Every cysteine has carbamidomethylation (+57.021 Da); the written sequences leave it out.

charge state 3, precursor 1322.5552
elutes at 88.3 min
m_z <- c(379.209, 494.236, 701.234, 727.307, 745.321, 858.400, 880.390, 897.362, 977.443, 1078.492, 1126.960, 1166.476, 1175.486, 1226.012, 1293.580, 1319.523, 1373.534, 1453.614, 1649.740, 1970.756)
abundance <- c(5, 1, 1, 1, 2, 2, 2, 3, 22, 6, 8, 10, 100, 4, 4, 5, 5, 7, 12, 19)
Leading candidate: IECQDVLDCADPVTPPGECCPVCSQTPGGGNTN(deam)FGR
Estimated confidence: 85%
Mods: deamidation on N33; Error: +0.2 ppm; Explained intensity: 88%; Backbone bonds with an ion: 14 of 35; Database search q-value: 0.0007; Protein: Collagen alpha-2(V) chain (COL5A2, P05997); Taxon: Homo sapiens; Order not shown by the fragments: I1-V6, D8-D11, P12-V13, P16-C20, P21-V22, S24-Q25, G28-T32, F34-R36
Identified fragments:
379.209  y3
494.236  y4
701.234  int PPGECC
727.307  y14 2+
745.321  b6
858.400  b7
880.390  y9
977.443  y10
1078.492  y11
1126.960  y21 2+
1166.476  y22-H2O 2+
1175.486  y22 2+
1226.012  y23 2+
1293.580  y13
1319.523  b11
1453.614  y14
1649.740  y16

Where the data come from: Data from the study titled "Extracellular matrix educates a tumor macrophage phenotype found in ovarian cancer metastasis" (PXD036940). The sample analysed here came from Homo sapiens. Recorded for this sample: clinical group: ovarian cancer metastasis; extract: ECM enrichment, urea solubilization, trypsin digest. Enzyme used for proteolysis: trypsin. Tandem mass spectra were obtained on Q Exactive.